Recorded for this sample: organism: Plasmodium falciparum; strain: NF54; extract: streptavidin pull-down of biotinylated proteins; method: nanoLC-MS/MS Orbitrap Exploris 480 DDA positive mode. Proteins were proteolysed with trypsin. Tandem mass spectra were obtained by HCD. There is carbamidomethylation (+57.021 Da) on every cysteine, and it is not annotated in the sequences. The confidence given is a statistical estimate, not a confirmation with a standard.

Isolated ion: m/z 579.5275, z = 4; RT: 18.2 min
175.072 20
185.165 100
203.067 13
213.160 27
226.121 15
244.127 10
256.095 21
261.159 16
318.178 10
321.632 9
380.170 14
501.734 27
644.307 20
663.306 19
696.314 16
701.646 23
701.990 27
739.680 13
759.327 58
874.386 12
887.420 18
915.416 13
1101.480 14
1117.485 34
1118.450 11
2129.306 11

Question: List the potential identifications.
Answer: VLDSANNKNEIDDKDYYGNK (prob. 99%)

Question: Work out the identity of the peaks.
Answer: int DS-CO 175.072, a2 185.165, int DS 203.067, b2 213.160, y2-NH3 244.127, y2 261.159, y3 318.178, y6++ 380.170, y8++ 501.734, y5 644.307, y17+++ 663.306, y18+++ 701.646, y6 759.327, y7 887.420, y15++ 915.416, y9 1117.485